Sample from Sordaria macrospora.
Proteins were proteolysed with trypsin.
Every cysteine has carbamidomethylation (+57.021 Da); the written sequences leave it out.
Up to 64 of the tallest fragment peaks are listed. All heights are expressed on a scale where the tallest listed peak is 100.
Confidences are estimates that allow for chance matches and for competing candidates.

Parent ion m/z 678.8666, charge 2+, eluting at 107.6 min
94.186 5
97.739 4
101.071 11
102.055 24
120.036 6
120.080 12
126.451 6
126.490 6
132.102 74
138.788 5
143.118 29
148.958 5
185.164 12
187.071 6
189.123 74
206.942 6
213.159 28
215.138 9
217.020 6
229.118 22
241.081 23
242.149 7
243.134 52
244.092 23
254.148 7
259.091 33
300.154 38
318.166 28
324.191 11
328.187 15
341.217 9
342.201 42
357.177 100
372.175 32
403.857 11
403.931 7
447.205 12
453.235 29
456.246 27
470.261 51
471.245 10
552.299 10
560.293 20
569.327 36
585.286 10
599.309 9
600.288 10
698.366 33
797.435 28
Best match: LDQLVEVLEEGL, probability 99%
Formula: C60H101N13O22; Mass error: +0.2 ppm; Source protein: HAD-like protein (SMACR_06527, A0A8S8ZGS7); Observed mass: 1355.719 Da; Residues the ladder does not order: L1-D2
What each peak is: Imm-Q (101.07), Imm-E (102.06), y1 (132.10), int. LV-CO (185.16), int. EG (187.07), y2 (189.12), int. LV (213.16), int. LE-CO (215.14), b2 (229.12), int. EE-H2O (241.08), int. QL (242.15), int. LE (243.13), int. DQ (244.09), int. EE (259.09), y3-H2O (300.15), y3 (318.17), int. LVE-H2O (324.19), int. VEV (328.19), int. QLV (341.22), int. LVE (342.20), b3 (357.18), int. LEE (372.18), y4 (447.21), b4-NH3 (453.24), int. DQLV (456.25), b4 (470.26), int. EVLE (471.25), b5-NH3 (552.30), y5 (560.29), b5 (569.33), b6 (698.37), b7 (797.44)